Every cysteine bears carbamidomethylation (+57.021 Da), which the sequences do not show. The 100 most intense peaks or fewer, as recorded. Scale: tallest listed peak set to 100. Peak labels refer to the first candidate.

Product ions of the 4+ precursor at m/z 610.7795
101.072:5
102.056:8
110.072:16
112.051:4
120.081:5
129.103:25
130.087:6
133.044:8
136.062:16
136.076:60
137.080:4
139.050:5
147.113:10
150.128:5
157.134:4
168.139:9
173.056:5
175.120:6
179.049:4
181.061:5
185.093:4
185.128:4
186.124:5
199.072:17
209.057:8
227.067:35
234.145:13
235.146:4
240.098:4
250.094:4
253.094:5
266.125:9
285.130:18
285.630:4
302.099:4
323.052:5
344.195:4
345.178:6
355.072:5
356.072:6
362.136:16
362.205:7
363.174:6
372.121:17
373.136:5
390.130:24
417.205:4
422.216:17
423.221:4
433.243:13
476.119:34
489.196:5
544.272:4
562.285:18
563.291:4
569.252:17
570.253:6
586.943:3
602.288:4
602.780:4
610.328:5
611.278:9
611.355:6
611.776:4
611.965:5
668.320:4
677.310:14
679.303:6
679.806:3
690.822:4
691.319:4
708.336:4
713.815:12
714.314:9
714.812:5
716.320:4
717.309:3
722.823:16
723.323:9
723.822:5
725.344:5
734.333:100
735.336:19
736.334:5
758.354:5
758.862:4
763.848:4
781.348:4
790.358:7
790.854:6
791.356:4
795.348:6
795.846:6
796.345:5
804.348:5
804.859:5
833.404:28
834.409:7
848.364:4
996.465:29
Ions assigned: y1 = 147.113; y2 = 234.145; y3 = 362.205; y4 = 433.243; y5 = 562.285; y6 = 677.310; y7 = 734.333; y8 = 833.404; y8++ = 417.205; y9 = 996.465; b2 = 266.125; b4 = 422.216; b5 = 569.252; b5++ = 285.130; b6 = 668.320; b7 = 725.344; b7++ = 363.174; b14++ = 804.348; y1-H2O = 129.103; y1-NH3 = 130.087; y3-H2O = 344.195; y3-NH3 = 345.178; y5-H2O = 544.272; y7-H2O = 716.320; y7-NH3 = 717.309; int(GD) = 173.056; int(GDE) = 302.099; int(GDEA) = 373.136; imm(Q) = 101.072; imm(E) = 102.056; imm(H) = 110.072; imm(C(cam)) = 133.044; imm(Y) = 136.076; imm(Y) isotope = 137.080; y2 isotope = 235.146; b5++ isotope = 285.630; b4 isotope = 423.221; y5 isotope = 563.291; b5 isotope = 570.253; y7 isotope = 735.336; y7 2nd isotope = 736.334; y8 isotope = 834.409
Likeliest peptide: HQGVM[+15.9949]VGMGQKDCYVGDEAQSK [almost certain]
Modifications: oxidation on M5
Theoretical neutral mass: 2439.0617 Da
Intensity explained: 55%
Bonds covered: 14 of 21
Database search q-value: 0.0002
Source protein: Beta-actin-like protein 2 (ACTBL2, Q562R1)
Position in protein: 41-62
Observed mass: 2439.089 Da
Order taken from the database: H1-Q2, G3-V4, M8-C13

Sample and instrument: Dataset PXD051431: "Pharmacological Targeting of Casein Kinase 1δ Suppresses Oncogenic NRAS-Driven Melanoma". Sampled organism(s): Homo sapiens. Experimental condition: strain: SK-MEL-103; material: cells; treatment: bait: FLAG-S-NRAS Q61R; extract: tandem affinity purification (anti-FLAG then S-protein). The proteins were cleaved with trypsin. These are HCD spectra acquired on Q Exactive.